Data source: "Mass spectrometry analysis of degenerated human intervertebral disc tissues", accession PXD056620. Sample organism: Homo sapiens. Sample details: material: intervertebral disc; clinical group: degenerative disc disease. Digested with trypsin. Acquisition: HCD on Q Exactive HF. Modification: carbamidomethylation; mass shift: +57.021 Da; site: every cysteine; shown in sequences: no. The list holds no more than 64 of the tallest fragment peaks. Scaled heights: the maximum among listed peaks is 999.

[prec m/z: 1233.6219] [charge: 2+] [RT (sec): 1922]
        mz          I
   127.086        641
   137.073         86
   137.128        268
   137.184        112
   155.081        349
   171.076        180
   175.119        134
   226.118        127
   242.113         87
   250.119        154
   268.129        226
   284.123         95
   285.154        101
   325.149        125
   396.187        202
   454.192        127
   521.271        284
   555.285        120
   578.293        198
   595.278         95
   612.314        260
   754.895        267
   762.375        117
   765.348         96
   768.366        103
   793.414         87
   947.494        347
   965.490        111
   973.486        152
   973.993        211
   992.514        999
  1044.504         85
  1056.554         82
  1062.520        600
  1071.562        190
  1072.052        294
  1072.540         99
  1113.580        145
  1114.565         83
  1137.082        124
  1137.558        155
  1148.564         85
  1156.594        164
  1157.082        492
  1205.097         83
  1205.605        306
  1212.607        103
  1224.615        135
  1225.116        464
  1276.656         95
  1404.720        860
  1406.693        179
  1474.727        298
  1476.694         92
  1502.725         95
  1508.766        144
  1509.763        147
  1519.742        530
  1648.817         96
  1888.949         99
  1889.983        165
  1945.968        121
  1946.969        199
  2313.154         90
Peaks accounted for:
a2: 127.086
b2-18: 137.073
b2: 155.081
int P[+15.9949]G: 171.076
y1: 175.119
int GPS: 242.113
b3-18: 250.119
b3: 268.129
int GP[+15.9949]P[+15.9949]: 284.123
int NGI: 285.154
b4: 325.149
b6: 521.271
y5: 555.285
b7: 578.293
y6-17: 595.278
y6: 612.314
b9: 762.375
b11: 947.494
y21^2: 973.486
y21^2 M+1: 973.993
y10: 992.514
b12-18: 1044.504
b12: 1062.520
b26-18^2: 1137.558
y25^2: 1156.594
prec-18^2: 1224.615
prec-17^2: 1225.116
y13: 1276.656
y15: 1404.720
b17: 1474.727
y16-17: 1502.725
y16: 1519.742
y20: 1888.949
y21: 1945.968
y21 M+1: 1946.969
Peptide call: GPP[+15.9949]GPVGPSGKDGANGIP[+15.9949]GPIGP[+15.9949]P[+15.9949]GPR
Conf.: 35%
Close rivals: GPP[+15.9949]GPVGPSGKDGANGIP[+15.9949]GPIGPP[+15.9949]GP[+15.9949]R (confidence 35%); anything else (confidence 30%)
Measured neutral mass: 2465.229 Da